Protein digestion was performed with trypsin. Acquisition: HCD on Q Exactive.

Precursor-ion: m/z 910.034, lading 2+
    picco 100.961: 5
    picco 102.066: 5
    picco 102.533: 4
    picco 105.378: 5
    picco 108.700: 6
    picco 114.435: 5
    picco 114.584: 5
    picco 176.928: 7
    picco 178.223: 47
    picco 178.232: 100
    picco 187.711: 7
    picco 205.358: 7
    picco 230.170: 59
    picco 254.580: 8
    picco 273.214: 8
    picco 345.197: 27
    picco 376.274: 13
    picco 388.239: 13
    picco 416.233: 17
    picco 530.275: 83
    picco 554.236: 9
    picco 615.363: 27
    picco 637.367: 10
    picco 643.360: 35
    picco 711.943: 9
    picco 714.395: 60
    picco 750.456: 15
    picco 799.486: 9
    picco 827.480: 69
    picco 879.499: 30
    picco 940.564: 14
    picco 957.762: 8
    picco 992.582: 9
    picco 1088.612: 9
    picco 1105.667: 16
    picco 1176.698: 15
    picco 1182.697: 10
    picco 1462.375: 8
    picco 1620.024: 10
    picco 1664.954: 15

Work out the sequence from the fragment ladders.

The precursor at m/z 910.034, charge 2+, has a neutral mass of 1818.053 Da.

y ions, from the C-terminus, starting at water plus a proton (19.018):
y1 376.274: +357.256 = K(+229.16)
y ion 637.367: +261.093 = a gap that could be C(+57.02) + T, or F + N, or M(+15.99) + N
y ion 750.456: +113.089 = L/I
y ion 879.499: +129.043 = E
y ion 992.582: +113.083 = L/I
y ion 1105.667: +113.085 = L/I
y ion 1176.698: +71.031 = A
Going from the last y ion to the whole peptide (MH+): 642.36 = an unresolved gap

The b series goes from the N-terminus, and its starting value is a proton (1.007):
b1 345.197: +344.190 = D with the terminal +229.16
b2 416.233: +71.036 = A
b3 530.275: +114.042 = N
b4 643.360: +113.085 = L/I
b5 714.395: +71.035 = A
b6 827.480: +113.085 = L/I
b7 940.564: +113.084 = L/I
b9 1182.697: +242.133 = a gap that could be E + L/I

Together the steps give [+229.1629]-DANLALLEL[261.093 Da]K[+229.1629], with each open stretch written as its mass. Mass does not tell L from I, so L stands for either.

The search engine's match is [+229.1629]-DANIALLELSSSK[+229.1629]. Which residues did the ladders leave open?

The gap of 261.093 is SSS, calculated 261.096.
Calculated mass 1818.050 Da; observed 1818.053 Da.

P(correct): 0.99
Ions assigned: 230.17 intact tag, 345.20 b1, 376.27 y1, 388.24 a2, 416.23 b2, 530.28 b3, 615.36 a4, 637.37 y4, 643.36 b4, 714.40 b5, 750.46 y5, 799.49 a6, 827.48 b6, 879.50 y6, 940.56 b7, 992.58 y7, 1105.67 y8, 1176.70 y9, 1182.70 b9